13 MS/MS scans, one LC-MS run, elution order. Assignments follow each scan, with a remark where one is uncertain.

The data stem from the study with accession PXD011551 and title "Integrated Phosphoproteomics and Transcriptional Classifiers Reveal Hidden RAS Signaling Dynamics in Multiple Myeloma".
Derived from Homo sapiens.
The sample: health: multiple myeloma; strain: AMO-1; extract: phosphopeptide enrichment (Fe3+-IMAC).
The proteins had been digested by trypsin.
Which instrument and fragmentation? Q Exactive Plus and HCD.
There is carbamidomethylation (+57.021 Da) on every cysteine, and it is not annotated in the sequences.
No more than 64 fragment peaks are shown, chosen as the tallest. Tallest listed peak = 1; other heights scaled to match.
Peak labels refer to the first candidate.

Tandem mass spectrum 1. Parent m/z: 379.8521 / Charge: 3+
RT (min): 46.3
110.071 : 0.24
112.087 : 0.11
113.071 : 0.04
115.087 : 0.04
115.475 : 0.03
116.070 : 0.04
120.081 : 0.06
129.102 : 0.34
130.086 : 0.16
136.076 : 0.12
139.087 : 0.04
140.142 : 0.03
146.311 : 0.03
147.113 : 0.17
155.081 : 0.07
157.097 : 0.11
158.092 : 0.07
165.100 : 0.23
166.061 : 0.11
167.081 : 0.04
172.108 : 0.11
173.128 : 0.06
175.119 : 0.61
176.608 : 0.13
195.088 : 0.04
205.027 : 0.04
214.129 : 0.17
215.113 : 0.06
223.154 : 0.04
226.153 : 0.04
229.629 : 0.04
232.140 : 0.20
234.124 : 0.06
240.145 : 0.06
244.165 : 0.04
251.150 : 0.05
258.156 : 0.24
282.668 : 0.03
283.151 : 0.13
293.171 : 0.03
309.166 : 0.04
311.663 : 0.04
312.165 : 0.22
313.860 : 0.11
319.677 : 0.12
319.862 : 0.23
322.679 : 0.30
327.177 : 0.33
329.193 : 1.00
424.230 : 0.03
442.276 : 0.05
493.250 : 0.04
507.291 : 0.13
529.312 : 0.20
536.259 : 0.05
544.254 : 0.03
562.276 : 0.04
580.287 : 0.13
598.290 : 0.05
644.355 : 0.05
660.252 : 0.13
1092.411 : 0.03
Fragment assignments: 175.119 y(1) +R, 232.140 y(2) +G, 329.193 y(3) +P, 165.100 y(3)^2, 442.276 y(4) +L, 529.312 y(5) +S, 258.156 b(2) +RT, 158.092 y(1)-17, 214.129 y(2)-18, 215.113 y(2)-17, 312.165 y(3)-17, 240.145 b(2)-18, 327.177 b(3)-98, 424.230 b(4)-98, 598.290 b(6)-98, 155.081 internal PG, 112.087 immonium R-17
Sequences that fit:
* RTS[Phospho]PSSLPGR, highly likely, 85%
* RTSPS[Phospho]SLPGR, less likely, 10%

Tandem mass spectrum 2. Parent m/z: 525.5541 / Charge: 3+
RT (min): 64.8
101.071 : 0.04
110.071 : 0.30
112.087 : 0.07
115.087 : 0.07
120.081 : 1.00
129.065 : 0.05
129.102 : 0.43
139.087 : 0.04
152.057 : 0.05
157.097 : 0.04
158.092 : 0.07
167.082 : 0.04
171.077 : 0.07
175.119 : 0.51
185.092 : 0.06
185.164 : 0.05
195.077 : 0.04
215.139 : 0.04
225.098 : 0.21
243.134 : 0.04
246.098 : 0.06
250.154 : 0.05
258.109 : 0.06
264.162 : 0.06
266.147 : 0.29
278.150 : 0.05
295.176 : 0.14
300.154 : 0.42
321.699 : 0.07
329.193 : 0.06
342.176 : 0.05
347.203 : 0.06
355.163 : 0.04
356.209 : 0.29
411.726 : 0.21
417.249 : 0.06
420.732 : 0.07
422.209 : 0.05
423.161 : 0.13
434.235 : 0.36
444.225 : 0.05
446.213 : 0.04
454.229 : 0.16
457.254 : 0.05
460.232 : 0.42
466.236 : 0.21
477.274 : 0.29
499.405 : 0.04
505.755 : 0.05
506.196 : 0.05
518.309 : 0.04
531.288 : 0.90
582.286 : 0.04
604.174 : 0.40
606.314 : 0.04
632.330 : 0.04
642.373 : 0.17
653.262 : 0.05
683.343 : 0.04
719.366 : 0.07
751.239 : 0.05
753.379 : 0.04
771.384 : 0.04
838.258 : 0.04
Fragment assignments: 175.119 y(1) +R, 347.203 y(3) +AT, 434.235 y(4) +S, 531.288 y(5) +P, 266.147 y(5)^2, 632.330 y(6) +T, 719.366 y(7) +S, 225.098 b(2) +HS, 158.092 y(1)-17, 329.193 y(3)-18, 423.161 b(4)-98, 604.174 b(5)-18, 751.239 b(6)-18, 157.097 internal PS-28, 167.082 internal PS-18, 185.092 internal PS, 110.071 immonium H, 112.087 immonium R-17, 120.081 immonium F
Sequences that fit:
* HSS[Phospho]ETFSSTPSATR, more likely than not, 75%
* HSSET[Phospho]FSSTPSATR, less likely, 15%

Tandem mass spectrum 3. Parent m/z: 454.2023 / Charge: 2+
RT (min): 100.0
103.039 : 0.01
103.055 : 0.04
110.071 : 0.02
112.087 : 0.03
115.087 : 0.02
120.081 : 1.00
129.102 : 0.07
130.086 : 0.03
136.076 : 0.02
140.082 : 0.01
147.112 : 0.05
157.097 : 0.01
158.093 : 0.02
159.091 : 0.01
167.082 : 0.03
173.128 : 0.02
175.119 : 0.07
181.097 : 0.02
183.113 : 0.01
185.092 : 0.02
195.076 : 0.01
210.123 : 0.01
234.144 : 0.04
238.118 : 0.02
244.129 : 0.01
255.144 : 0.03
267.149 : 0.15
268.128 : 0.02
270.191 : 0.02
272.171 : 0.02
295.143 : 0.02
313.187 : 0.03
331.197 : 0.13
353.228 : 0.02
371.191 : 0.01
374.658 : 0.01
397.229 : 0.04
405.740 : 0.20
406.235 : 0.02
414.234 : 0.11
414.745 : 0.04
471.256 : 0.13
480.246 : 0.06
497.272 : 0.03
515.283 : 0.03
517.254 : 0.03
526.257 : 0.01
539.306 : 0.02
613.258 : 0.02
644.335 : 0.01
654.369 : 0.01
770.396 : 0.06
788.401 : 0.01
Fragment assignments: 147.112 y(1) +K, 234.144 y(2) +S, 331.197 y(3) +P, 613.258 y(5) +TT[Phospho], 295.143 b(2) +FF, 129.102 y(1)-18, 130.086 y(1)-17, 313.187 y(3)-18, 414.234 y(4)-98, 515.283 y(5)-98, 267.149 a(2), 157.097 internal PS-28, 167.082 internal PS-18, 185.092 internal PS, 120.081 immonium F
Sequences that fit:
* FFTT[Phospho]PSK, highly likely, 90%
* FFT[Phospho]TPSK, less likely, 10%

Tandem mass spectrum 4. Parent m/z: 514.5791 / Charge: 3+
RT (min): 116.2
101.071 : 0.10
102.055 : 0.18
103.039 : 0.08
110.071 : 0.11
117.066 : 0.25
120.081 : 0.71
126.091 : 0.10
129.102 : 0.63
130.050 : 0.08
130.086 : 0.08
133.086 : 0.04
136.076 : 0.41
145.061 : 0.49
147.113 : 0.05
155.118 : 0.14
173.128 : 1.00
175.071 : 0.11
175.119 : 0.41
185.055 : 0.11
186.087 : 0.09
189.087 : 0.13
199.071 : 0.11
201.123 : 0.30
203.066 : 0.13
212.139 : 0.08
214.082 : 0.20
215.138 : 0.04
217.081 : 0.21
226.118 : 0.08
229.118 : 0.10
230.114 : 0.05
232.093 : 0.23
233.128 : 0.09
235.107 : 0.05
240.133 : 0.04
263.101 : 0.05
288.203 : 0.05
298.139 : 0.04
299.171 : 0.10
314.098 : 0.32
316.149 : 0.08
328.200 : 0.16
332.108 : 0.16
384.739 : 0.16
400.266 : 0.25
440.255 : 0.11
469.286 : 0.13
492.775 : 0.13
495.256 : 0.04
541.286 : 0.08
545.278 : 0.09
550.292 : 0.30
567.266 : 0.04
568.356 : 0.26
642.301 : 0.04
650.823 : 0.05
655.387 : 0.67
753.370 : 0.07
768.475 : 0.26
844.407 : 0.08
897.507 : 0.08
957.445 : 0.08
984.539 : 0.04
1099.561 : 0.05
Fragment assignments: 175.119 y(1) +R, 400.266 y(3) +PK, 567.266 y(4) +S[Phospho], 753.370 y(6) +SV, 145.061 b(2) +SG, 232.093 b(3) +S, 469.286 y(4)-98, 568.356 y(5)-98, 655.387 y(6)-98, 328.200 y(6)-98^2, 768.475 y(7)-98, 384.739 y(7)-98^2, 897.507 y(8)-98, 984.539 y(9)-98, 492.775 y(9)-98^2, 550.292 y(10)-98^2, 214.082 b(3)-18, 957.445 b(10)-18, 117.066 a(2), 298.139 internal SLD-18, 314.098 internal DSE-18, 316.149 internal SLD, 332.108 internal DSE, 102.055 immonium E
Sequences that fit:
* SGSLDSELSVS[Phospho]PKR, almost certain, 99%

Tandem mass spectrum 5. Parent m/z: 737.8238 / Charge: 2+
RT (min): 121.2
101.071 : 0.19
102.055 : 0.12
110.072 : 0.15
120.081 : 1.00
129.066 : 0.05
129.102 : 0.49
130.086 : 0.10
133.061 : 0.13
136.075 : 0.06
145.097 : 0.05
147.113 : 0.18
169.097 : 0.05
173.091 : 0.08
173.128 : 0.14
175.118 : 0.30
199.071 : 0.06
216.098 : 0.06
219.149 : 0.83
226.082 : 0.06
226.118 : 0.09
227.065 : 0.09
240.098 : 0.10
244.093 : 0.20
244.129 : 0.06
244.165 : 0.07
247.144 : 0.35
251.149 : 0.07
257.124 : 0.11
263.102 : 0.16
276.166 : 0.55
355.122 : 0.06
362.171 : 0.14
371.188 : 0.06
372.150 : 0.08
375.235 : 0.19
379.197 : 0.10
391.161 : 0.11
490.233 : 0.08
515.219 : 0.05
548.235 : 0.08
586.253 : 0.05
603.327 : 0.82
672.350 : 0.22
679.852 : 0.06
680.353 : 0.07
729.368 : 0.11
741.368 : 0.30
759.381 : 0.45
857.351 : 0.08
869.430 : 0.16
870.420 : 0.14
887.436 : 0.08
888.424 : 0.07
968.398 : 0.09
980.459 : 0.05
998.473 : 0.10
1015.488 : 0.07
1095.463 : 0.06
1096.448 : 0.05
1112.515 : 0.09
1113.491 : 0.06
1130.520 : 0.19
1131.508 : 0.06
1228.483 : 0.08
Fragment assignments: 175.118 y(1) +R, 276.166 y(2) +T, 375.235 y(3) +V, 603.327 y(5) +PM, 857.351 y(7) +SS[Phospho], 247.144 b(2) +VF, 362.171 b(3) +D, 490.233 b(4) +Q, 672.350 y(6)-98, 759.381 y(7)-98, 887.436 y(8)-98, 968.398 y(8)-17, 1015.488 y(9)-98, 1095.463 y(9)-18, 1096.448 y(9)-17, 548.235 y(9)-18^2, 1130.520 y(10)-98, 219.149 a(2), 216.098 internal QS, 244.093 internal DQ, 257.124 internal QQ, 263.102 internal FD, 372.150 internal DQQ, 391.161 internal FDQ, 101.071 immonium Q, 120.081 immonium F
Sequences that fit:
* VFDQQSS[Phospho]PMVTR, almost certain, 98%

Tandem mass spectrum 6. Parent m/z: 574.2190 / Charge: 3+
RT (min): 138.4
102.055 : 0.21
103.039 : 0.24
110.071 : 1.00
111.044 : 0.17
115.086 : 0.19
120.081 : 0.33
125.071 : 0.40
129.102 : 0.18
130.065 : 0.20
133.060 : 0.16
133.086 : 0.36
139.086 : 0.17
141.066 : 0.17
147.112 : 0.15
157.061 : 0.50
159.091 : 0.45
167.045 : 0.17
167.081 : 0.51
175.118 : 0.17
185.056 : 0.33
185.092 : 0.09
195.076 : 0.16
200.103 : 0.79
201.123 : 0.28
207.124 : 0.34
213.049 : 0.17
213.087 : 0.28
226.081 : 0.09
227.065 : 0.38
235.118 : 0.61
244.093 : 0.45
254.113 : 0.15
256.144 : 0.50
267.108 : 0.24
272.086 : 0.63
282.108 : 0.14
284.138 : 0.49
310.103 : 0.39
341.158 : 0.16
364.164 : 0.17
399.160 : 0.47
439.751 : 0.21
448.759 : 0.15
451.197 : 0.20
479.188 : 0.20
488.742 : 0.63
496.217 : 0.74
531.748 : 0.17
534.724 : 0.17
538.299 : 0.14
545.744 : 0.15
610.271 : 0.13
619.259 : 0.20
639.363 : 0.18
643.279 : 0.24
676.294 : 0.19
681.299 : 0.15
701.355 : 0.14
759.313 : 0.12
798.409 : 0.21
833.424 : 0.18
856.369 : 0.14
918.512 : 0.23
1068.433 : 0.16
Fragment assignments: 133.060 y(1) +N, 399.160 y(3) +HE, 496.217 y(4) +P, 643.279 y(5) +F, 1068.433 y(9), 534.724 y(9)^2, 676.294 y(11)^2 +PW, 451.197 y(11)^3, 244.093 y(2)-18, 479.188 y(4)-17, 619.259 y(10)-17^2, 157.061 b(2)-98, 272.086 b(3)-98, 102.055 immonium E, 110.071 immonium H, 120.081 immonium F, 159.091 immonium W
Sequences that fit:
* SS[Phospho]DPWSNSHFPHEN, about even, 55%
* S[Phospho]SDPWSNSHFPHEN, about even, 40%

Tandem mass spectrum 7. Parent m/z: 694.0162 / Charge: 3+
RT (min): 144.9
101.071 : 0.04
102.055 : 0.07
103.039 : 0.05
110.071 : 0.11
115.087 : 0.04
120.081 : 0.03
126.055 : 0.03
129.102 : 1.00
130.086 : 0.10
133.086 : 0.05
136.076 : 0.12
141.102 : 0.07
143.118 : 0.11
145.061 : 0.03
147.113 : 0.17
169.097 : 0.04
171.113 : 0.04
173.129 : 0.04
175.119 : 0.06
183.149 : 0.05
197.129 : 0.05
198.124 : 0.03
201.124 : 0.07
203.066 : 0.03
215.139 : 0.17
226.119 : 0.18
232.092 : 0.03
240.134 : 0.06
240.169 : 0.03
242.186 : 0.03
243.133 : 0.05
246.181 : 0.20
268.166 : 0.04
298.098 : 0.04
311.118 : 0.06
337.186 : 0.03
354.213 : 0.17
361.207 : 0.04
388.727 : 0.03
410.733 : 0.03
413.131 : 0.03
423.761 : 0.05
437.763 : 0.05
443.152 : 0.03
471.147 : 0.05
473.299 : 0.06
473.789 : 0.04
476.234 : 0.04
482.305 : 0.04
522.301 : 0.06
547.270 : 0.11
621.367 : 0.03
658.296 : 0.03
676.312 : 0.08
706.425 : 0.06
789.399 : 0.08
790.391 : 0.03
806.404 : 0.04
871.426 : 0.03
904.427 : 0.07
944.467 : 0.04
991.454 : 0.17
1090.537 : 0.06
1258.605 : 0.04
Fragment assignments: 147.113 y(1) +K, 246.181 y(2) +V, 361.207 y(3) +D, 476.234 y(4) +D, 547.270 y(5) +A, 676.312 y(6) +E, 789.399 y(7) +L, 904.427 y(8) +D, 991.454 y(9) +S, 243.133 b(2) +EL, 129.102 y(1)-18, 130.086 y(1)-17, 658.296 y(6)-18, 1258.605 y(12)-98, 706.425 b(6)-18, 102.055 a(1), 215.139 a(2), 354.213 internal KPQ, 482.305 internal KPQK, 101.071 immonium Q
Sequences that fit:
* ELKPQKS[Phospho]VVSDLEADDVK, almost certain, 98%

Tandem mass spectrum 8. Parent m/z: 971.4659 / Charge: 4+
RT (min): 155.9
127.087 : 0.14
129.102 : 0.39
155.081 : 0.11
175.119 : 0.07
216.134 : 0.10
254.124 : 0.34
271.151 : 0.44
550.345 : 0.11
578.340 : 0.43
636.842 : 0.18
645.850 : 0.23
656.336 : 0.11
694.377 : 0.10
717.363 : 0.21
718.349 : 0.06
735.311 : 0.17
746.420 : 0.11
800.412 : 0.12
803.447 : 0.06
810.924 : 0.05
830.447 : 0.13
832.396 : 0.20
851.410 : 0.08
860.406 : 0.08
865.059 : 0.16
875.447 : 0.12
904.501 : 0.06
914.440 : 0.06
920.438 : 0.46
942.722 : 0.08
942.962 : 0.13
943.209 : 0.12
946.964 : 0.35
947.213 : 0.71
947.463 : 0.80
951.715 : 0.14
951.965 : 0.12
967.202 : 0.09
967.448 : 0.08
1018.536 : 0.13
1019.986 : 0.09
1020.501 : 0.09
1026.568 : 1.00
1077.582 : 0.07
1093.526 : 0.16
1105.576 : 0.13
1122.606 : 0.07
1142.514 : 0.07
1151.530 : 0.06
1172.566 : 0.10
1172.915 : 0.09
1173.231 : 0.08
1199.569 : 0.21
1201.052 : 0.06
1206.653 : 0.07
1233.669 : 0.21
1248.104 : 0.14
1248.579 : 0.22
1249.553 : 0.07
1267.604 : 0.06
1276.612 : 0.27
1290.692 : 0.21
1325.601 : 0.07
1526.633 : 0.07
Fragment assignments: 175.119 y(1) +R, 717.363 y(9), 830.447 y(10) +L, 1026.568 y(12) +PV, 1142.514 y(22)^2, 865.059 y(25)^3 +PPD, 1325.601 y(26)^2 +G, 1172.566 y(35)^3, 271.151 b(2) +NR, 578.340 b(5) +PPL, 746.420 b(7) +PA, 803.447 b(8) +G, 904.501 b(9) +T, 1018.536 b(10) +N, 1105.576 b(11) +S, 1233.669 b(12) +K, 1290.692 b(13) +G, 645.850 b(13)^2, 694.377 b(14)^2 +P, 800.412 b(16)^2 +PD, 860.406 b(24)^3, 1206.653 y(14)-98, 810.924 y(17)-98^2, 851.410 y(17)-17^2, 875.447 y(18)-98^2, 1019.986 y(21)-98^2, 1093.526 y(22)-98^2, 1199.569 y(24)-98^2, 1248.104 y(25)-98^2, 1276.612 y(26)-98^2, 254.124 b(2)-17, 636.842 b(13)-18^2, 951.965 b(19)-18^2, 550.345 a(5), 1077.582 a(11), 946.964 precursor-98^4, 967.202 precursor-17^4, 127.087 internal GP-28, 155.081 internal GP, 216.134 internal SK, 947.213 precursor-98^4 isotope, 947.463 precursor-98^4 2nd isotope, 967.448 precursor-17^4 isotope
Sequences that fit:
* NRPPLPAGTNSKGPPDFSSDEEREPT[Phospho]PVLGSGAAAAGR, almost certain, 98%

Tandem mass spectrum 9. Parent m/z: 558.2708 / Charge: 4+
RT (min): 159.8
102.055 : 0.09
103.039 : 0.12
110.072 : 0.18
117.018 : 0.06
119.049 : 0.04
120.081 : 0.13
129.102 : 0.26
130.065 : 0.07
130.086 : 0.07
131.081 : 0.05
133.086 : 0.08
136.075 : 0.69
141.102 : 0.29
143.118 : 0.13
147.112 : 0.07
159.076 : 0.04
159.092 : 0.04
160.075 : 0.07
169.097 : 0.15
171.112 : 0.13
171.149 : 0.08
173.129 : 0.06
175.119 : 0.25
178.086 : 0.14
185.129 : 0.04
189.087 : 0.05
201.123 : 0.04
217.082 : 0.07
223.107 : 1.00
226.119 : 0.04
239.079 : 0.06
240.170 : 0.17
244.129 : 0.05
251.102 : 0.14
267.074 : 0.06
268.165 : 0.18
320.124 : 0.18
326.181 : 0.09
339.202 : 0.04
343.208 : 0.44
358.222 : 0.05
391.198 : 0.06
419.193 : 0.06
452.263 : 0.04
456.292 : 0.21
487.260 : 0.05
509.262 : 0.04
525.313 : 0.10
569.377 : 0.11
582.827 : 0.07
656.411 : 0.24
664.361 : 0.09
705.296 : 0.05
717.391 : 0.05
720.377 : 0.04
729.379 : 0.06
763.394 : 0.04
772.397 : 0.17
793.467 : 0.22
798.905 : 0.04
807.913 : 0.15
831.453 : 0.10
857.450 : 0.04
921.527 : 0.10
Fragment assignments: 175.119 y(1) +R, 343.208 y(3) +PA, 456.292 y(4) +L, 569.377 y(5) +I, 656.411 y(6) +S, 793.467 y(7) +H, 921.527 y(8) +Q, 525.313 y(9)^2 +K, 582.827 y(10)^2 +D, 664.361 y(11)^2 +Y, 772.397 y(13)^2 +SE, 807.913 y(14)^2 +A, 857.450 y(15)^2 +V, 251.102 b(2) +SY, 326.181 y(3)-17, 452.263 y(8)-18^2, 763.394 y(13)-18^2, 798.905 y(14)-18^2, 320.124 b(3)-98, 419.193 b(4)-98, 223.107 a(2), 131.081 internal AS-28, 141.102 internal PA-28, 143.118 internal VA-28, 159.076 internal AS, 169.097 internal PA, 171.112 internal VA, 173.129 internal SI-28, 189.087 internal SE-28, 201.123 internal SI, 217.082 internal SE, 239.079 internal S[Phospho]V-28, 244.129 internal DK, 267.074 internal S[Phospho]V, 102.055 immonium E, 110.072 immonium H, 136.075 immonium Y
Sequences that fit:
* SYS[Phospho]VVASEYDKQHSILPAR, highly likely, 95%

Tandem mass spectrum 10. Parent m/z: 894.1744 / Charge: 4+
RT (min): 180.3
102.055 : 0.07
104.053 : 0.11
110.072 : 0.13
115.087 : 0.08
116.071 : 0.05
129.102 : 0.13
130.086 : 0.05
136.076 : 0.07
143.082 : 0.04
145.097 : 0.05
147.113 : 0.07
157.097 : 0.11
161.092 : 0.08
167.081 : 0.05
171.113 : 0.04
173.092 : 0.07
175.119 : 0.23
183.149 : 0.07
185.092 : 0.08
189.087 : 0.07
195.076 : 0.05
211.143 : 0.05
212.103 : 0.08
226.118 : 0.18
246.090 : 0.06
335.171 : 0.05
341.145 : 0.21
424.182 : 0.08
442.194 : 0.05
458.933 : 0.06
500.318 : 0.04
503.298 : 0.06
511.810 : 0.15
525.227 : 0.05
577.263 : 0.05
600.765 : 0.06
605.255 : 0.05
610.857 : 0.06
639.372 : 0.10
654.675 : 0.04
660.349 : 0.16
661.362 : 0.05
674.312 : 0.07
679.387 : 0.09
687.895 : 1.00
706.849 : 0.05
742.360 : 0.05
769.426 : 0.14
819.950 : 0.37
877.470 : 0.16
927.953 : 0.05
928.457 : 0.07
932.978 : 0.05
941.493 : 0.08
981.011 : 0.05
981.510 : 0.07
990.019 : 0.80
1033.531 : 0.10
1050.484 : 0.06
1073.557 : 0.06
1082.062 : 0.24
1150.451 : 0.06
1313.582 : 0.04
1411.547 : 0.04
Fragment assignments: 175.119 y(1) +R, 511.810 y(9)^2, 610.857 y(11)^2 +PT, 639.372 y(12)^2 +G, 687.895 y(13)^2 +P, 458.933 y(13)^3, 769.426 y(14)^2 +Y, 819.950 y(15)^2 +T, 877.470 y(16)^2 +D, 941.493 y(17)^2 +Q, 990.019 y(18)^2 +P, 660.349 y(18)^3, 1033.531 y(19)^2 +S, 1082.062 y(20)^2 +P, 189.087 b(2) +TS, 1411.547 b(13), 503.298 y(9)-17^2, 679.387 y(13)-17^2, 932.978 y(17)-17^2, 981.011 y(18)-18^2, 981.510 y(18)-17^2, 1073.557 y(20)-17^2, 1313.582 b(13)-98, 161.092 a(2), 157.097 internal PS-28, 167.081 internal PS-18, 183.149 internal LP-28, 185.092 internal PS, 211.143 internal LP, 212.103 internal NP, 226.118 internal PQ, 246.090 internal MN, 341.145 internal PQD, 442.194 internal PQDT, 525.227 internal PSPQD, 605.255 internal PQDTY, 104.053 immonium M, 110.072 immonium H, 136.076 immonium Y
Sequences that fit:
* TSS[Phospho]DSALHTSVMNPSPQDTYPGPTPPSILPSRR, less likely, 35%
* TSSDS[Phospho]ALHTSVMNPSPQDTYPGPTPPSILPSRR, less likely, 25%
* TSSDSALHTS[Phospho]VMNPSPQDTYPGPTPPSILPSRR, less likely, 15%
* TSSDSALHT[Phospho]SVMNPSPQDTYPGPTPPSILPSRR, less likely, 10%

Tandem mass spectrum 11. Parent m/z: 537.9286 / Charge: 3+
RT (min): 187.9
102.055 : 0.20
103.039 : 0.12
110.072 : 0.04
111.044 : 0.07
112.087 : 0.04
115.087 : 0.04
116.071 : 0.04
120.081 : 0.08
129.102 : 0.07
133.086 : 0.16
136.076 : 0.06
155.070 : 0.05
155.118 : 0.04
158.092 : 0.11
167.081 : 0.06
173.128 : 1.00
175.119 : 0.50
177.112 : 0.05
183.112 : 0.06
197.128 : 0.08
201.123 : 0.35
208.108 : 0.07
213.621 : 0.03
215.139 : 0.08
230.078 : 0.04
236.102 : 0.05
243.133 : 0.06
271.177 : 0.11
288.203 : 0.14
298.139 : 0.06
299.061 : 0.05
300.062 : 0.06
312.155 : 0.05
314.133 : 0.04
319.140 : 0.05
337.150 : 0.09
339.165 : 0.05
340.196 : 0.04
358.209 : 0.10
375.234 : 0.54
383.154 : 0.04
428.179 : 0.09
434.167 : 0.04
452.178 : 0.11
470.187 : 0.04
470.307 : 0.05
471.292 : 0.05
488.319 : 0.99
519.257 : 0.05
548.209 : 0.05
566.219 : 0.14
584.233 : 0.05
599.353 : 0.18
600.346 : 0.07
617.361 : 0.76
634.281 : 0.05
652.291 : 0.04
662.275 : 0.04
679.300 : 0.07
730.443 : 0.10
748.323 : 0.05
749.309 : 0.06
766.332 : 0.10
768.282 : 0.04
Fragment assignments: 175.119 y(1) +R, 288.203 y(2) +L, 375.234 y(3) +S, 488.319 y(4) +L, 617.361 y(5) +E, 730.443 y(6) +L, 201.123 b(2) +SL, 768.282 b(7), 158.092 y(1)-17, 271.177 y(2)-17, 358.209 y(3)-17, 470.307 y(4)-18, 471.292 y(4)-17, 599.353 y(5)-18, 183.112 b(2)-18, 173.128 a(2), 215.139 internal LE-28, 230.078 internal DN, 243.133 internal LE, 314.133 internal PTD, 428.179 internal PTDN, 102.055 immonium E, 112.087 immonium R-17
Sequences that fit:
* SLSS[Phospho]PTDNLELSLR, more likely than not, 70%
* SLS[Phospho]SPTDNLELSLR, less likely, 15%
* SLSSPT[Phospho]DNLELSLR, less likely, 10%

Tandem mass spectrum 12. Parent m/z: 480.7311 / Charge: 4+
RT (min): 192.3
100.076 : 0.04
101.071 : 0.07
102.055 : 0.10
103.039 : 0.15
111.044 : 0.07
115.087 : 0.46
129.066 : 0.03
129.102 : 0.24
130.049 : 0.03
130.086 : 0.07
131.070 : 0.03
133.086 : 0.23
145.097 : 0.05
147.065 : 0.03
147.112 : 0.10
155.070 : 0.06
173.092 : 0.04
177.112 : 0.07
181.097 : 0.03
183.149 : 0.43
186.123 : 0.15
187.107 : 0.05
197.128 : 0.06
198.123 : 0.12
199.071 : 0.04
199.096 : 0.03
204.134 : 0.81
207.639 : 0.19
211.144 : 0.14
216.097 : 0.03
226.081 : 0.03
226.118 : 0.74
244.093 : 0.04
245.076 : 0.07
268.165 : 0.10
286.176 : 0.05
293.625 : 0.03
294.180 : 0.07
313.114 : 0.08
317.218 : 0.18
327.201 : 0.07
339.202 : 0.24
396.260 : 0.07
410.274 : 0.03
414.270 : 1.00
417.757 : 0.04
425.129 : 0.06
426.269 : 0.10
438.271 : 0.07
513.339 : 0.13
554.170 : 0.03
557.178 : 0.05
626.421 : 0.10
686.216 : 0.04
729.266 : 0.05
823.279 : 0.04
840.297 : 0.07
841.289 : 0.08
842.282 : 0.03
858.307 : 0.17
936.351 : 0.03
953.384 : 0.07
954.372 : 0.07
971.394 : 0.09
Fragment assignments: 147.112 y(1) +K, 204.134 y(2) +G, 317.218 y(3) +I, 414.270 y(4) +P, 207.639 y(4)^2, 513.339 y(5) +V, 626.421 y(6) +L, 426.269 y(8)^2 +PQ, 173.092 b(2) +AT, 129.102 y(1)-18, 130.086 y(1)-17, 186.123 y(2)-18, 187.107 y(2)-17, 396.260 y(4)-18, 417.757 y(8)-17^2, 729.266 b(7)-98, 858.307 b(8)-98, 971.394 b(9)-98, 145.097 a(2), 268.165 internal PIG, 339.202 internal IPQ, 438.271 internal PQLV, 101.071 immonium Q, 102.055 immonium E
Sequences that fit:
* ATNES[Phospho]EDEIPQLVPIGK, highly likely, 95%

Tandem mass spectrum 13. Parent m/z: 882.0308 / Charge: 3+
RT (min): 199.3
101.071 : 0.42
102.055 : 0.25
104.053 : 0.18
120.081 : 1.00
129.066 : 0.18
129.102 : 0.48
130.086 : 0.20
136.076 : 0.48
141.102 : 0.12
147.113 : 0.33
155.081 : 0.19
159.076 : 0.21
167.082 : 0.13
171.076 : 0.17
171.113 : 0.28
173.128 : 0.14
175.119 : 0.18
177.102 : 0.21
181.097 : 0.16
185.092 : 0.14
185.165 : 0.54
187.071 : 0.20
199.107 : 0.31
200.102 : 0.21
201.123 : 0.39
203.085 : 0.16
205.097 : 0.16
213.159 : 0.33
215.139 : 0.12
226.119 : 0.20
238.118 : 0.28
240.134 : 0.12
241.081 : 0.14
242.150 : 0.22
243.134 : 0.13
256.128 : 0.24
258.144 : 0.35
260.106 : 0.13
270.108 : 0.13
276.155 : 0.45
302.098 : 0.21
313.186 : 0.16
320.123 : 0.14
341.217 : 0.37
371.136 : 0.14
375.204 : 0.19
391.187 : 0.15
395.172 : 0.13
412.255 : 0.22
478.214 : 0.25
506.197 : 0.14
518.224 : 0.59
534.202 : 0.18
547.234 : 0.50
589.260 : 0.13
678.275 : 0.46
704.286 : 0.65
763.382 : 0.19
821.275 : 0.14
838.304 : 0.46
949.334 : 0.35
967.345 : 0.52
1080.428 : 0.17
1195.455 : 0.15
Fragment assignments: 147.113 y(1) +K, 276.155 y(2) +E, 478.214 y(4) +SD, 213.159 b(2) +VL, 341.217 b(3) +Q, 412.255 b(4) +A, 763.382 b(7) +MGY, 129.102 y(1)-18, 130.086 y(1)-17, 258.144 y(2)-18, 547.234 y(5)-98, 678.275 y(6)-98, 838.304 y(7)-98, 967.345 y(8)-98, 1080.428 y(9)-98, 1195.455 y(10)-98, 185.165 a(2), 159.076 internal TG, 171.113 internal PT-28, 177.102 internal GF-28, 181.097 internal PT-18, 187.071 internal DA, 199.107 internal PT, 200.102 internal QA, 203.085 internal AM, 205.097 internal GF, 215.139 internal IE-28, 238.118 internal PTG-18, 242.150 internal LQ, 243.134 internal IE, 256.128 internal PTG, 260.106 internal AMG, 302.098 internal DAD, 313.186 internal LQA, 320.123 internal GFD, 518.224 internal PTGFD, 534.202 internal IECM, 589.260 internal PTGFDA, 101.071 immonium Q, 102.055 immonium E, 104.053 immonium M, 120.081 immonium F, 136.076 immonium Y
Sequences that fit:
* VLQAMGYPTGFDADIECMS[Phospho]SDEK, highly likely, 95%
* VLQAMGYPTGFDADIECMSS[Phospho]DEK, less likely, 5%